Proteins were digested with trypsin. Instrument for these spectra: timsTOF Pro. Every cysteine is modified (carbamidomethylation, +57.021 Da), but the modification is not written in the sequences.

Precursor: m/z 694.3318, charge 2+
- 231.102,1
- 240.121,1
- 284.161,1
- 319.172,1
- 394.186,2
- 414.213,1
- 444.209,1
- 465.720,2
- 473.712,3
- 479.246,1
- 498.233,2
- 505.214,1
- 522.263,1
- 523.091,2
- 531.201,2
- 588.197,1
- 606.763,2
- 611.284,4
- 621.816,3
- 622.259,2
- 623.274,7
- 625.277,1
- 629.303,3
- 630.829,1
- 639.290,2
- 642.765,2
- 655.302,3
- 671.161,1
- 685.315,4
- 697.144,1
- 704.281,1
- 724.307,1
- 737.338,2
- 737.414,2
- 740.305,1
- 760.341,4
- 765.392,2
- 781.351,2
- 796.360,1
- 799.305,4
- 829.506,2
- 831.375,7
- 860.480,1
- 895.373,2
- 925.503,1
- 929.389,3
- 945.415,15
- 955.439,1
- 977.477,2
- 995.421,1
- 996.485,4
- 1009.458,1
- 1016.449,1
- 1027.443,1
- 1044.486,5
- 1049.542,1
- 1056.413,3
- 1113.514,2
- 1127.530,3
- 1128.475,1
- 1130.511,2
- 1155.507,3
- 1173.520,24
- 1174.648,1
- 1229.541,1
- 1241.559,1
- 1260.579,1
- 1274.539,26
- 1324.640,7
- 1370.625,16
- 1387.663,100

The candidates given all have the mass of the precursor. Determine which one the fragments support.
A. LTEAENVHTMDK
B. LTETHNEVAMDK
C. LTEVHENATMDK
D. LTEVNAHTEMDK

Answer D: LTEVNAHTEMDK.

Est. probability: 0.99
Fragment ions: 444.209 is int(TEVN), 623.274 is y5, 760.341 is y6, 765.392 is b7, 831.375 is y7, 945.415 is y8, 977.477 is b9-H2O, 1027.443 is y9-NH3, 1044.486 is y9, 1155.507 is y10-H2O, 1173.520 is y10, 1241.559 is b11, 1387.663 is parent